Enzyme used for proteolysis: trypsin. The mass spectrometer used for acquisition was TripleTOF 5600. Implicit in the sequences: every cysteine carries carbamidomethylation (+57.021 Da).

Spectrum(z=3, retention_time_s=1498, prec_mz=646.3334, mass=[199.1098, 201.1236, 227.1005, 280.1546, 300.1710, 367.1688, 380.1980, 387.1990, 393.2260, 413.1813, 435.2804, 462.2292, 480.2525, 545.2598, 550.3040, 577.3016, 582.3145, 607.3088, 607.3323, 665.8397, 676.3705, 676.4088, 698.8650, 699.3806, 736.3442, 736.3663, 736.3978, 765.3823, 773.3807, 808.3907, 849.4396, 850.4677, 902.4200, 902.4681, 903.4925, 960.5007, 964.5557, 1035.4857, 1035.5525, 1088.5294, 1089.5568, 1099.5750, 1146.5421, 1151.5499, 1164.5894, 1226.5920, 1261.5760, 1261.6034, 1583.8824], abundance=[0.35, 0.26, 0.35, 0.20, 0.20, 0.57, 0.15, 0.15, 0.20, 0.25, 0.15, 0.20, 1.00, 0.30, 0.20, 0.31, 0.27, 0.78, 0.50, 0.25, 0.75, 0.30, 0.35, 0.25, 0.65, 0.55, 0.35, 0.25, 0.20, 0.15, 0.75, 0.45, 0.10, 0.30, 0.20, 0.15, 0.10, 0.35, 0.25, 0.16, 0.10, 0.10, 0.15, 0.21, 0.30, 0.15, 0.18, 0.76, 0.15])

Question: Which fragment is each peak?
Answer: 435.2804 (y3), 550.3040 (y4), 607.3088 (y5), 736.3663 (y6), 849.4396 (y7), 1035.5525 (y8), 1164.5894 (y9), 1261.6034 (y10), 367.1688 (b4), 480.2525 (b5), 577.3016 (b6), 676.3705 (b7), 902.4681 (b9), 1088.5294 (b10), 665.8397 (b12 2+), 808.3907 (b15 2+), 1146.5421 (y9-H2O), 462.2292 (b5-H2O), 280.1546 (b6-H2O 2+), 199.1098 (internal PE-CO), 227.1005 (internal PE), 300.1710 (internal WI), 393.2260 (internal HAAL), 413.1813 (internal PEW)

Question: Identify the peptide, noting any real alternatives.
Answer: SHAALPVPEWIEGDIFR
Probability: 99%

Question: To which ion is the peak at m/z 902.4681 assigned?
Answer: The peak at m/z 902.4681 is b9: the first 9 residues (SHAALPVPE), charge 1+.

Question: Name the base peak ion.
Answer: m/z 480.2525 is b5: the first 5 residues (SHAAL), charge 1+.

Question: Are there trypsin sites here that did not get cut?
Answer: Zero.